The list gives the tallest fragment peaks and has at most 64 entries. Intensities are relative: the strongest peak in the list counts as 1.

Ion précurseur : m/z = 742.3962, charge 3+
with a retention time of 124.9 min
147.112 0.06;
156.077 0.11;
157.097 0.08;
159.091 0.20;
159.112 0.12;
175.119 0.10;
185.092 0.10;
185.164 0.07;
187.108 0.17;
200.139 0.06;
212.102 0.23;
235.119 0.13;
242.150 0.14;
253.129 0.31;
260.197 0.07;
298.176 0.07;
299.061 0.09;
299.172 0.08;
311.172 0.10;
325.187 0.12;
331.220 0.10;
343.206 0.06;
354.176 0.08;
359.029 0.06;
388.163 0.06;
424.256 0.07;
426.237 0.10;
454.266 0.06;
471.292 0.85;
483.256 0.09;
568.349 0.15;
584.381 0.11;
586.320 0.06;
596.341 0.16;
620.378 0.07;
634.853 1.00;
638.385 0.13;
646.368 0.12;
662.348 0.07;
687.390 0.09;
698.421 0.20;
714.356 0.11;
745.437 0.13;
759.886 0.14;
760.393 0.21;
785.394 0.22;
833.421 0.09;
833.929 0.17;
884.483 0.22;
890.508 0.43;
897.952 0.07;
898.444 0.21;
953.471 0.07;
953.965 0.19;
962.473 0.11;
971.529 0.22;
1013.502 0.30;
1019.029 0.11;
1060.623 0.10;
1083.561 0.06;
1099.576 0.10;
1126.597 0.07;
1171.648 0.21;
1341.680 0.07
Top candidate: KDGVWQAVEIQSWNIPNIK
Assignment confidence: almost certain
Close rivals: -
Calculated mass: 2224.1641 Da; Error: +1.2 ppm; Explained intensity: 30%; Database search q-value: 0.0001; Measured neutral mass: 2224.167 Da
Fragment ions:
y1: 147.112
immonium W: 159.091
y2: 260.197
internal-QAV: 299.172
internal-NIP: 325.187
internal-SWN: 388.163
y4-NH3: 454.266
y4: 471.292
y5: 584.381
y6: 698.421
b6: 714.356
b7: 785.394
y8: 971.529
b9: 1013.502
y9: 1099.576
b10: 1126.597
b12: 1341.680

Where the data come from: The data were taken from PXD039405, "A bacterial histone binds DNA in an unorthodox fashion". enzyme=trypsin. MS2 fragmentation method: HCD.